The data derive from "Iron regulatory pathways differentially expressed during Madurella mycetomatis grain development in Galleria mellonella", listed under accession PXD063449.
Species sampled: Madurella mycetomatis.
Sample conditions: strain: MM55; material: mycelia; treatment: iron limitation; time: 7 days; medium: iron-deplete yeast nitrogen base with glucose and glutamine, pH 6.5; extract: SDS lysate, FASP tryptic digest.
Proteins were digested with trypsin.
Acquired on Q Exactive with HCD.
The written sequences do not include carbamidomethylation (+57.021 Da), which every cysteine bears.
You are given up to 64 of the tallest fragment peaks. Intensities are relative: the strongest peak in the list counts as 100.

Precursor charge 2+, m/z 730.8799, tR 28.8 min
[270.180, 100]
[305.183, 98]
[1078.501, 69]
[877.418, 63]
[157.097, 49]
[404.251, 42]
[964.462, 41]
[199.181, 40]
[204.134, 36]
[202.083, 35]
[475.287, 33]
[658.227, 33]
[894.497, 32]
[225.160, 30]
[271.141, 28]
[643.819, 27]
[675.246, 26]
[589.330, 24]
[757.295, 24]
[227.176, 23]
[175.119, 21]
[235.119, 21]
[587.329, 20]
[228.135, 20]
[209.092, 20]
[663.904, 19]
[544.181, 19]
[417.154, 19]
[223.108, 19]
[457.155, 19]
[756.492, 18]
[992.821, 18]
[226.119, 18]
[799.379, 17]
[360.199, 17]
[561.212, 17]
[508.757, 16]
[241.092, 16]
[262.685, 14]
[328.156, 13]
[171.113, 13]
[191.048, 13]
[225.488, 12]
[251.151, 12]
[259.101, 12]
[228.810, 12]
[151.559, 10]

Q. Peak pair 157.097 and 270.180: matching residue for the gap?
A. The difference is 113.083, which corresponds to leucine or isoleucine (L/I), residue mass 113.084.

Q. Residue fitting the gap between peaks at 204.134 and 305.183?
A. The spacing comes out at 101.049. That corresponds to threonine (T), residue mass 101.048.

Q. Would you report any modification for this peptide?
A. None to report.

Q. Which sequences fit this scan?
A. GVIINSGCANAVTGK - almost certain, 99%

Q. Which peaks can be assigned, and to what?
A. y2 (204.134); y3 (305.183); y4 (404.251); y5 (475.287); y6 (589.330); y9 (877.418); y10 (964.462); y11 (1078.501); b2 (157.097); b3 (270.180); int(AV) (171.113); int(II-CO) (199.181); int(NS) (202.083); int(II) (227.176); int(IN) (228.135); int(CANA) (417.154)

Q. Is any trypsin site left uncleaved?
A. None.

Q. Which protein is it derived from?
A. Arginine biosynthesis bifunctional protein ArgJ, mitochondrial (MMYC01_207976, A0A175VVU7), residues 120 to 134.

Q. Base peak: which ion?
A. Identity of m/z 270.180: b3 - the first 3 residues (GVI), charge 1+.